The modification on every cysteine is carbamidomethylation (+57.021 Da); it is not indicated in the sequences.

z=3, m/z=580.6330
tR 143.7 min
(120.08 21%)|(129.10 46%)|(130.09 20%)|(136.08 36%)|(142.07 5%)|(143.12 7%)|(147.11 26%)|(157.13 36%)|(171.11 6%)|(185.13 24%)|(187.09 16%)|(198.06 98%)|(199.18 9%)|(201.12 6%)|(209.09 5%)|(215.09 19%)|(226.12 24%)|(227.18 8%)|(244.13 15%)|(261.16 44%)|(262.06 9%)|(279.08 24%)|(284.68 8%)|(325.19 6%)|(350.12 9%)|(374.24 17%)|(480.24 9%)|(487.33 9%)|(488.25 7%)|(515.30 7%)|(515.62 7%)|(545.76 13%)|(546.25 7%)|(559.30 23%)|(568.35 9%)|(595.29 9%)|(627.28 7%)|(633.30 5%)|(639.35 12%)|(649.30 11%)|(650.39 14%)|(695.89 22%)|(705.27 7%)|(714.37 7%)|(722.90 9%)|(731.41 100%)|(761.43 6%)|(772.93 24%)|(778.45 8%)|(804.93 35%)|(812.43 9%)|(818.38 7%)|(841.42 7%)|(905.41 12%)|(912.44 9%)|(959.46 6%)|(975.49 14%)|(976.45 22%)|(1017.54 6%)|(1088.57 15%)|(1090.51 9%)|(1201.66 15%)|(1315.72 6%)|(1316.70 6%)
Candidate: MM(+15.99)ALDREVQYLLNK - 95%
Molecular formula: C75H126N20O23S2; Theoretical neutral mass: 1738.8746 Da; Matched intensity: 59%; Taxon: Mus musculus; Observed mass: 1738.877 Da; Stretches of unproven order: D5-V8
Identified fragments: 129.10 is y1-H2O, 130.09 is y1-NH3, 136.08 is imm(Y), 147.11 is y1, 157.13 is internal AL-CO, 185.13 is internal AL, 199.18 is internal LL-CO, 215.09 is b2-CH4SO, 227.18 is internal LL, 244.13 is y2-NH3, 261.16 is y2, 279.08 is b2, 350.12 is b3, 374.24 is y3, 487.33 is y4, 545.76 is b9^2+, 559.30 is precursor-CH4SO^3+, 627.28 is b10^2+, 639.35 is y10^2+, 650.39 is y5, 695.89 is y11^2+, 722.90 is y12-NH3^2+, 731.41 is y12^2+, 761.43 is y6-NH3, 772.93 is y13-CH4SO^2+, 778.45 is y6, 804.93 is y13^2+, 1090.51 is b9

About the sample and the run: The sample was taken from Mus musculus. Recorded for this sample: material: primary hepatocytes; genotype: liver-specific Cluh knockout. Proteins were digested with trypsin. Mass spectrometer Q Exactive, fragmentation HCD.